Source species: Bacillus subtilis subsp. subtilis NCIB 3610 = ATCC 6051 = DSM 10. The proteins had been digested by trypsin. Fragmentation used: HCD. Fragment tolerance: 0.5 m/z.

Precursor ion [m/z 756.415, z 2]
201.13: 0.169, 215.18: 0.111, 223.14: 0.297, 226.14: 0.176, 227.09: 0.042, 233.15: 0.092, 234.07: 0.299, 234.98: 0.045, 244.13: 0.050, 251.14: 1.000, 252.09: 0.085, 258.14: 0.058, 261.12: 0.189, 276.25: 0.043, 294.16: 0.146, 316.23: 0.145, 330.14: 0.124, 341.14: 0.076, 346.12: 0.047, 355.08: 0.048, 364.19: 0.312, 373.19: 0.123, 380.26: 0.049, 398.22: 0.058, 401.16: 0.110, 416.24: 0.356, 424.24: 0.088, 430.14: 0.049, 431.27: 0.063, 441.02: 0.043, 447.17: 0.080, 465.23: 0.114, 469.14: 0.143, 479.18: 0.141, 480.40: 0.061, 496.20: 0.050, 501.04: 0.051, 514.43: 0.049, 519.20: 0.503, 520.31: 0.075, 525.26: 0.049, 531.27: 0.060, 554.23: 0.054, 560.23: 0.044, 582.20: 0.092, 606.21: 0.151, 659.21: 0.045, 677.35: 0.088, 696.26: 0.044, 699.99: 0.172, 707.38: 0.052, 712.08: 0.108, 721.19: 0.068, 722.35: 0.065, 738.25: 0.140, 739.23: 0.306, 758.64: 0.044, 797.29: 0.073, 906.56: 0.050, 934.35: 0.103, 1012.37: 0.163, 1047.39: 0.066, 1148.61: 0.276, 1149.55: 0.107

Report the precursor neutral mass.
1510.815 Da, i.e. (m/z − 1.00728) × 2.

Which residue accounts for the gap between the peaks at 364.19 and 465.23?
The observed gap, 101.04, agrees with the residue mass of threonine (T), 101.05.

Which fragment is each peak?
294.16 (y2 +FK); 519.20 (y4 +PQ); 606.21 (y5 +S); 677.35 (y6 +A); 934.35 (y8 +EQ); 1047.39 (y9 +L); 1148.61 (y10 +T); 699.99 (y12++ +HI); 251.14 (b2 +IH); 364.19 (b3 +I); 465.23 (b4 +T); 707.38 (b6 +LE); 906.56 (b8 +QA); 659.21 (y6-H2O); 330.14 (y6-H2O++); 233.15 (b2-H2O); 234.07 (b2-NH3); 346.12 (b3-H2O); 447.17 (b4-H2O); 560.23 (b5-H2O); 223.14 (a2); 520.31 (y4 M+1); 1149.55 (y10 M+1)

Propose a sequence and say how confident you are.
IHITLEQASPQFK [confident]

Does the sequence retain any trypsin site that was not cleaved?
There are none.

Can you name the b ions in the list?
b2, b3, b4, b6 and b8.

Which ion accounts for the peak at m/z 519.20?
For m/z 519.20, the assignment is y4: the last 4 residues (PQFK), charge 1+.